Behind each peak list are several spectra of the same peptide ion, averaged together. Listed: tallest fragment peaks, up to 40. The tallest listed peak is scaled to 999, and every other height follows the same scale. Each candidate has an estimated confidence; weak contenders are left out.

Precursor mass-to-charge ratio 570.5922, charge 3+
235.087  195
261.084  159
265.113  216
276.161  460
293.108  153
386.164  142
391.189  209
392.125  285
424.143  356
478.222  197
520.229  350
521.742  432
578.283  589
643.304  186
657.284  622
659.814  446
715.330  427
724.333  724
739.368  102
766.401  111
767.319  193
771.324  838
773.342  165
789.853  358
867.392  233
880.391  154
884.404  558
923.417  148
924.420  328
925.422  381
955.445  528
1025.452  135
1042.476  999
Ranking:
1. MMEYLSALNHEDTR	high
PTMs: none
Formula: C71H112N20O25S2
Calculated monoisotopic mass: 1708.7549 Da
Peaks accounted for: 235.087: a2+, 261.084: int. ME, 265.113: int. EY-CO, 276.161: y2+, 293.108: int. EY, 386.164: y6++, 391.189: y3+, 392.125: b3+, 424.143: int. MEY, 478.222: y8++, 520.229: y4+, 521.742: y9++, 578.283: y10++, 657.284: y5+, 659.814: y11++, 715.330: y12-H2O++, 724.333: y12++, 771.324: y6+, 789.853: y13++, 884.404: y7+, 955.445: y8+, 1025.452: y9-NH3+, 1042.476: y9+

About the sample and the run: The specimen is from Zea mays. Fragmentation was done with CID.